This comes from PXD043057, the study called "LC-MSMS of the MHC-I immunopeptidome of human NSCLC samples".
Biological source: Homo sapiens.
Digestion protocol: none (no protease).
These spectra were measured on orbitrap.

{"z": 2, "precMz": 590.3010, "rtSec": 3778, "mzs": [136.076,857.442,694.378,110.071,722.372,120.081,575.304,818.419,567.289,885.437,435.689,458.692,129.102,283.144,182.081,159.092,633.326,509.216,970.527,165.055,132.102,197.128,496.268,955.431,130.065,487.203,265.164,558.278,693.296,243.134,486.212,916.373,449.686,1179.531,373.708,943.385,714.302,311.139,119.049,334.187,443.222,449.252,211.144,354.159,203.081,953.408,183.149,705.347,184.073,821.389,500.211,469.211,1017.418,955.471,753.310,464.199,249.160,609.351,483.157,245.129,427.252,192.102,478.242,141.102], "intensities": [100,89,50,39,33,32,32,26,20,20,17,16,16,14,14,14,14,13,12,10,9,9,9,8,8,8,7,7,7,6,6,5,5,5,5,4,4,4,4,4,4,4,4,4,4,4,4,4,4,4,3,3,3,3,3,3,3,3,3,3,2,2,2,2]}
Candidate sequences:
- [Gln->pyro-Glu]-QLHGRFYLY	confident, 99%
Modified residues: cyclisation to pyroglutamate on the N-terminus
Molecular formula: C58H78N14O13
Calculated mass: 1178.5873 Da
Backbone bonds with an ion: 6 of 8
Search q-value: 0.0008
Organism: Homo sapiens
Measured neutral mass: 1178.587 Da
Stretches of unproven order: Q1-L2, G4-R5
Identified fragments:
110.071 imm. H
120.081 imm. F
136.076 imm. Y
182.081 y(1)
197.128 a(2)
283.144 internal FY-CO
311.139 internal FY
334.187 a(3)
443.222 b(7)(2+)
478.242 y(7)(2+)
558.278 b(5)-NH3
575.304 b(5)
694.378 a(6)
705.347 b(6)-NH3
722.372 b(6)
818.419 y(6)
857.442 a(7)
885.437 b(7)
955.471 y(7)